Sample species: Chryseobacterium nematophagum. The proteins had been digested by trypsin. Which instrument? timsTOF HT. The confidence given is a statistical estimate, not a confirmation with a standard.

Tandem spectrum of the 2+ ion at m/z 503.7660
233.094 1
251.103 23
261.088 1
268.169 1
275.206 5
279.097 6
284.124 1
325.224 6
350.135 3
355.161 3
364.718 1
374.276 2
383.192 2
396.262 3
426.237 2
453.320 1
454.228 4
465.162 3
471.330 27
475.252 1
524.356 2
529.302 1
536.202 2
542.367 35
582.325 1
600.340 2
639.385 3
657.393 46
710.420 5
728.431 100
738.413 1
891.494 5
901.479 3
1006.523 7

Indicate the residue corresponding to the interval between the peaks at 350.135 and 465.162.
Observed difference: 115.027. Matching residue: aspartate (D). Residue mass: 115.027.

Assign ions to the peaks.
275.21: y2 +KK; 374.28: y3 +V; 471.33: y4 +P; 542.37: y5 +A; 657.39: y6 +D; 728.43: y7 +A; 364.72: y7^2+; 891.49: y8 +Y; 279.10: b2 +DY; 350.14: b3 +A; 465.16: b4 +D; 536.20: b5 +A; 453.32: y4-H2O; 639.39: y6-H2O; 710.42: y7-H2O; 261.09: b2-H2O; 251.10: a2; 1006.52: precursor; 284.12: int(DAP); 325.22: int(PVK); 355.16: int(ADAP); 383.19: int(DAPV); 396.26: int(APVK)

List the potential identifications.
- DYADAPVKK - 0.99

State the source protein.
OmpA family protein (D1632_04170, A0A3M7LHT4), residues 470 to 478; the same sequence is also encoded elsewhere (other genes: 1).